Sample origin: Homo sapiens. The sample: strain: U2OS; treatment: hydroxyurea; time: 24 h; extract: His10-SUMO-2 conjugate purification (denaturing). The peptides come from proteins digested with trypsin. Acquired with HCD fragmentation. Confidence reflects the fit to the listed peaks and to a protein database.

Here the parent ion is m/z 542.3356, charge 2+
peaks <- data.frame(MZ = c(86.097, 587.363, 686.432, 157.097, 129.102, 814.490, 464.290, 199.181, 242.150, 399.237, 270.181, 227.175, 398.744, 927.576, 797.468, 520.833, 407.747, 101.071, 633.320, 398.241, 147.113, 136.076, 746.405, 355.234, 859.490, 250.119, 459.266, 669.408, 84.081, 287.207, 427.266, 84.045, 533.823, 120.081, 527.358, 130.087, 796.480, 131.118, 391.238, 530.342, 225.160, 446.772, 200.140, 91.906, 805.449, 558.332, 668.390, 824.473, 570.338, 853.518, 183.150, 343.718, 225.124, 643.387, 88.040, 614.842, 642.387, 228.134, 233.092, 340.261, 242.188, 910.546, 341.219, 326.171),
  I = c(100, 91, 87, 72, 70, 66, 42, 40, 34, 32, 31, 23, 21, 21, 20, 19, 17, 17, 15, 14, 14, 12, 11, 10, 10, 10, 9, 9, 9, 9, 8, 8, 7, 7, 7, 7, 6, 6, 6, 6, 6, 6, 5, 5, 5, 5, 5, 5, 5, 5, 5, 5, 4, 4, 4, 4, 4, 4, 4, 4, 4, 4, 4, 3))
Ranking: {"[Carbamyl]-IIQVGNRIK": "almost certain"}
Chemical formula: C47H86N16O13
Precursor mass error: +0.6 ppm
Intensity explained: 73%
Observed mass: 1082.657 Da
Order not shown by the fragments: N6-R7
Marked peaks:
y1 +K: 147.11
y4 +NRI: 530.34
y5 +G: 587.36
y6 +V: 686.43
y6^2+: 343.72
y7 +Q: 814.49
y7^2+: 407.75
y8 +I: 927.58
y8^2+: 464.29
b1 +[Carbamyl]-I: 157.10
b2 +I: 270.18
b3 +Q: 398.24
b7: 824.47
y1-NH3: 130.09
y5-NH3: 570.34
y6-NH3: 669.41
y7-NH3: 797.47
y7-NH3^2+: 399.24
y8-NH3: 910.55
a1: 129.10
a2: 242.19
a7: 796.48
precursor-NH3^2+: 533.82
int QV-CO: 200.14
int QV: 228.13
int IQ: 242.15
int IQV: 341.22
imm Q-NH3: 84.05
imm K-NH3: 84.08
imm L/I: 86.10
imm Q: 101.07